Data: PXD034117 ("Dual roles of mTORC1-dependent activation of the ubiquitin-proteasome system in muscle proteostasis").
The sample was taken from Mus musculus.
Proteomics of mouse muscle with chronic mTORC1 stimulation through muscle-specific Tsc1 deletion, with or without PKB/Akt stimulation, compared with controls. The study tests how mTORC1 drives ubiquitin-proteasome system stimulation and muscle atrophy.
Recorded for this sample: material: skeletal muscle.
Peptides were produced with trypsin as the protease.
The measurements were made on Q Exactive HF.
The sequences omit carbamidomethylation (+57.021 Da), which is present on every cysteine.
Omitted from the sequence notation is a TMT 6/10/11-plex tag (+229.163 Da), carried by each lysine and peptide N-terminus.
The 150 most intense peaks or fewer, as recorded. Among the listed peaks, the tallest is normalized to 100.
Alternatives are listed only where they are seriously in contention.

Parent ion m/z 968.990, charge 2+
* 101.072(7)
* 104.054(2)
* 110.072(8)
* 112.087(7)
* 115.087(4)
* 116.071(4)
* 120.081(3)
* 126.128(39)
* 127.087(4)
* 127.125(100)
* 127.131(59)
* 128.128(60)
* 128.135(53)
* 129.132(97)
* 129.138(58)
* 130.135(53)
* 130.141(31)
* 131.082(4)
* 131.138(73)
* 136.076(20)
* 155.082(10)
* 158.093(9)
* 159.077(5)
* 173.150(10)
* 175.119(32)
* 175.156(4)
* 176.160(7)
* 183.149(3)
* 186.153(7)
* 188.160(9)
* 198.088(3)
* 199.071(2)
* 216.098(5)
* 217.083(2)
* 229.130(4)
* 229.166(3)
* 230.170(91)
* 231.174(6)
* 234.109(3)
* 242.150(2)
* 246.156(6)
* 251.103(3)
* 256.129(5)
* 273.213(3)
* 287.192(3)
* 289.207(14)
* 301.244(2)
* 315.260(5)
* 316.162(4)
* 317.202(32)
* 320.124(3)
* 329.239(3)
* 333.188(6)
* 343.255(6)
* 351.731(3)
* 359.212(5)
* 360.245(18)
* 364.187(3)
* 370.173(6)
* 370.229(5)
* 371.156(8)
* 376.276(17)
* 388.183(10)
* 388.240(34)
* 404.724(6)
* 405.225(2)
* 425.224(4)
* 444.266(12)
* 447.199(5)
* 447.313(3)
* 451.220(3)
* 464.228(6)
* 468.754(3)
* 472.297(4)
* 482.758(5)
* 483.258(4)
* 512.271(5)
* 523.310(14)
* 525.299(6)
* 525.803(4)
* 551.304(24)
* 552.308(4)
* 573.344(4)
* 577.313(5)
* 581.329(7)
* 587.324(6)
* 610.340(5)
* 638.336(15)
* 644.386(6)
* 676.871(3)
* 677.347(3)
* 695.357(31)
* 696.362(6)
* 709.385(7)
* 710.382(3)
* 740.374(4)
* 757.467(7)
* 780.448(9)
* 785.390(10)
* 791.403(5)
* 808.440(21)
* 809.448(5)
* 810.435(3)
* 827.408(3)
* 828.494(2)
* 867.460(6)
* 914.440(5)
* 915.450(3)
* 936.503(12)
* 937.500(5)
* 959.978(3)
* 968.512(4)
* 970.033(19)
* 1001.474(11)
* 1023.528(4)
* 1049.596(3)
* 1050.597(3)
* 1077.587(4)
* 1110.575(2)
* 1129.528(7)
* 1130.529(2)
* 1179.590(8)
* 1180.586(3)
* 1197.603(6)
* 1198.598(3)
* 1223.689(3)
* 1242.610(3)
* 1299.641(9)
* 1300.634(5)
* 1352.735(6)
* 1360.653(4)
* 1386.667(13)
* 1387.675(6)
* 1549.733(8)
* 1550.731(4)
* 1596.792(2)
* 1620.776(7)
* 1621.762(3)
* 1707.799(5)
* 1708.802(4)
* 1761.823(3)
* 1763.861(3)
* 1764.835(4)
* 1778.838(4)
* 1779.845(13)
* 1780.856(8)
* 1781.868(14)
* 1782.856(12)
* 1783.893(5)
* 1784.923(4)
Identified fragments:
  101.072 immonium Q
  104.054 immonium M
  112.087 immonium R-NH3
  126.128 reporter ion
  127.125 reporter ion
  127.131 reporter ion
  128.128 reporter ion
  128.135 reporter ion
  129.132 reporter ion
  129.138 reporter ion
  130.135 reporter ion
  130.141 reporter ion
  131.082 int(SA-CO)
  131.138 reporter ion
  136.076 immonium Y
  158.093 y1-NH3
  159.077 int(SA)
  175.119 y1
  198.088 int(QS-H2O)
  216.098 int(QS)
  229.130 y2-NH3
  230.170 cleaved tag
  231.174 cleaved tag isotope
  242.150 int(LQ)
  246.156 y2
  251.103 int(YS)
  289.207 a1
  316.162 y3-NH3
  317.202 b1
  333.188 y3
  360.245 a2
  364.187 int(SYL)
  370.229 b2-H2O
  388.240 b2
  447.199 y4-NH3
  451.220 int(SSYL)
  464.228 y4
  523.310 a3
  551.304 b3
  552.308 b3 isotope
  577.313 y5
  610.340 a4
  638.336 b4
  677.347 b5-H2O
  695.357 b5
  696.362 b5 isotope
  740.374 y6
  780.448 a6
  808.440 b6
  809.448 b6 isotope
  827.408 y7
  914.440 y8
  915.450 y8 isotope
  936.503 b7
  937.500 b7 isotope
  959.978 parent-H2O 2+
  1001.474 y9
  1023.528 b8
  1129.528 y10
  1130.529 y10 isotope
  1179.590 b10-H2O
  1180.586 b10-H2O isotope
  1197.603 b10
  1198.598 b10 isotope
  1242.610 y11
  1299.641 y12
  1300.634 y12 isotope
  1360.653 b11
  1386.667 y13
  1387.675 y13 isotope
  1549.733 y14
  1550.731 y14 isotope
  1620.776 y15
Best hit: SAYSGLQSSSYLMSAR
Reliability: confident, 99%
Other possibilities: none found
Mods: only the fixed ones
Formula: C80[13C]4H134N21[15N]O28S
Matched intensity: 75%
Backbone bonds with an ion: 15 of 15
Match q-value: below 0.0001
Source protein: Neurofilament light polypeptide (Nefl, P08551)
Neutral mass: 1935.965 Da